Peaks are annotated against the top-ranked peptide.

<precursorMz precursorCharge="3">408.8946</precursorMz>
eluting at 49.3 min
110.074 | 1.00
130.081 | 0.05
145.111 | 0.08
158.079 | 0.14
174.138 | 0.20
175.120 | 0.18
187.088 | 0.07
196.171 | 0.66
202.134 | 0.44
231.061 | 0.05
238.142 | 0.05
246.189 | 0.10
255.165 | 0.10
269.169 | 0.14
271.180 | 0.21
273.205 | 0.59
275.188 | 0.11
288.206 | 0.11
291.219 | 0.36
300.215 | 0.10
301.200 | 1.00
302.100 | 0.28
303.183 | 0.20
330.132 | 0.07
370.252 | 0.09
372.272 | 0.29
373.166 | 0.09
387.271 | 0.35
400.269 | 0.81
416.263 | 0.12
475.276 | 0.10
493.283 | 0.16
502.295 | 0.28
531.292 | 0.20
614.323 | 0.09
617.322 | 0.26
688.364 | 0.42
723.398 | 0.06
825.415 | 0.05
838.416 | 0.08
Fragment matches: 175.120 [y1] | 288.206 [y2] | 387.271 [y3] | 502.295 [y4] | 617.322 [y5] | 688.364 [y6] | 825.415 [y7] | 202.134 [b1] | 301.200 [b2] | 400.269 [b3] | 269.169 [b4++] | 723.398 [b6] | 838.416 [b7] | 271.180 [y2-NH3] | 174.138 [a1] | 273.205 [a2] | 372.272 [a3] | 231.061 [internal-DD] | 302.100 [internal-ADD] | 330.132 [internal-DDV] | 110.074 [imm(H)] | 145.111 [whole tag]
Ranked matches:
- (itraq4)-GVVHADDVLR, confident
Precursor mass error: -10.1 ppm
Explained intensity: 71%
Bond coverage: 9 of 9
From protein: DUF190 domain-containing protein (DN052_10920, A0A2W1K2E1)
Location: 52-61
Neutral mass: 1223.662 Da
Stretches of unproven order: none

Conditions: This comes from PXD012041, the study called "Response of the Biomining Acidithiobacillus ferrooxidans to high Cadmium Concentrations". Sample species: Acidithiobacillus ferrooxidans ATCC 53993. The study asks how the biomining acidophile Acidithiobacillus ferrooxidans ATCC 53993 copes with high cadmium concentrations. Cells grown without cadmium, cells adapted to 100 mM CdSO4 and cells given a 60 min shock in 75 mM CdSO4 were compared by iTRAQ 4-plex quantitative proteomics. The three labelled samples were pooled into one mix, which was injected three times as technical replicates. Sample conditions: strain: ATCC 53993; material: cells; itraq mix: control (114), adapted to 100 mM CdSO4 (115), 60 min shock in 75 mM CdSO4 (116). Enzyme used for proteolysis: trypsin. The spectra were recorded on TripleTOF 5600.